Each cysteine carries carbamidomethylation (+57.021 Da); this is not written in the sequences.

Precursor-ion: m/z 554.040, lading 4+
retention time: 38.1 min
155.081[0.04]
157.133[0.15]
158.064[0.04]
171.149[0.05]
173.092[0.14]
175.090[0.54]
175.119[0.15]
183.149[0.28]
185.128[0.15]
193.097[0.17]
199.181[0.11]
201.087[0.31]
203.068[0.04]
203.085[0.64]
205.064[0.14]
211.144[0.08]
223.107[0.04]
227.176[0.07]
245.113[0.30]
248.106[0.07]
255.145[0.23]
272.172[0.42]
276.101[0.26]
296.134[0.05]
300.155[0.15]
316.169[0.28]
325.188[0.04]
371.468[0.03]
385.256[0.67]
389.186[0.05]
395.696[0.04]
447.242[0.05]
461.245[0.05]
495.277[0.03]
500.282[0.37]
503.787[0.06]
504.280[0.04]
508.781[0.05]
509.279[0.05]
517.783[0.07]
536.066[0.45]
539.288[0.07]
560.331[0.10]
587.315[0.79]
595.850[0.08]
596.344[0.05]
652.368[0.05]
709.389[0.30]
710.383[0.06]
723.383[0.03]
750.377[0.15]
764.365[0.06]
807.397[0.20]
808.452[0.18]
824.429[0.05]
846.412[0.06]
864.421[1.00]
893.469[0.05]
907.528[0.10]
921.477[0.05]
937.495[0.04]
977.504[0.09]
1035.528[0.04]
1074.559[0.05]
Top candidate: MALLGTHAKDTPIGGYSDIPR
ID confidence: high, 99%
Modified residues: none | Molecular formula: C97H157N27O30S | Share of listed intensity explained: 55% | Cleavages seen: 11 of 20 | Protein match: beta-glucosidase (CCNA_03149, A0A0H3CBJ4) | Residues: 467-487 | Organism: Caulobacter vibrioides
Fragment annotation: int AL-CO = 157.133 | a2 = 175.090 | y1 = 175.119 | int PI-CO = 183.149 | int AL = 185.128 | int LL-CO = 199.181 | int SD = 203.068 | b2 = 203.085 | int PI = 211.144 | int LL = 227.176 | y2-NH3 = 255.145 | y2 = 272.172 | int GTH = 296.134 | b3 = 316.169 | int PIGG = 325.188 | y3 = 385.256 | y4 = 500.282 | b15-H2O^2+ = 723.383 | y6 = 750.377 | y7 = 807.397 | y8-H2O = 846.412 | y8 = 864.421 | y9 = 977.504 | y10 = 1074.559

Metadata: Source species: Caulobacter vibrioides. Formaldehyde-crosslinked cells grown in M2G with xylose were lysed (French press, Triton X-100), anti-FLAG magnetic bead pull-down, on-bead trypsin digestion, C18 cleanup, LC-MS/MS on Q Exactive Plus. Sample conditions: strain: NA1000 derivative; material: cells; extract: anti-FLAG co-immunoprecipitation after formaldehyde crosslinking. Cleavage enzyme: trypsin. These are HCD spectra acquired on Q Exactive Plus.